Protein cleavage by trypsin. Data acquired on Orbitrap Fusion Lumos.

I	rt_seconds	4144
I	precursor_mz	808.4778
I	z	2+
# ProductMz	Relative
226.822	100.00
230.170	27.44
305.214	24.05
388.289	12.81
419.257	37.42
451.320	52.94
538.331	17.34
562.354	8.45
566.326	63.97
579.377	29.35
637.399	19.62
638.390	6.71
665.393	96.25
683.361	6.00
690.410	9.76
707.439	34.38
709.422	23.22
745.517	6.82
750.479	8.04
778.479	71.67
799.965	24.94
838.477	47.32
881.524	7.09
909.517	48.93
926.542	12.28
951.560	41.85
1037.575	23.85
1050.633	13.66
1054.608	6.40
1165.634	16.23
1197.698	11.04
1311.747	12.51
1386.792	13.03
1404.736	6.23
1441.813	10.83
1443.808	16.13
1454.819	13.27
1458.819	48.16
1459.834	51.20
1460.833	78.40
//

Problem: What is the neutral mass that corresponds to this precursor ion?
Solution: That works out to 1614.941 Da: (m/z − 1.00728) × 2.

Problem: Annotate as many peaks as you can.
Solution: 305.214 (intact tag) | 419.257 (b1) | 451.320 (y1) | 538.331 (a2) | 562.354 (y2-17) | 566.326 (b2) | 579.377 (y2) | 637.399 (a3) | 665.393 (b3) | 690.410 (y3-17) | 707.439 (y3) | 750.479 (a4) | 778.479 (b4) | 799.965 (prec-17(2+)) | 838.477 (y4) | 881.524 (a5) | 909.517 (b5) | 951.560 (y5) | 1037.575 (b6) | 1050.633 (y6) | 1165.634 (b7) | 1197.698 (y7)

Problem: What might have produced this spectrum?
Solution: (tmtpro)-NFVLMQQK(tmtpro)
How sure: near certain
Lower-ranked matches: none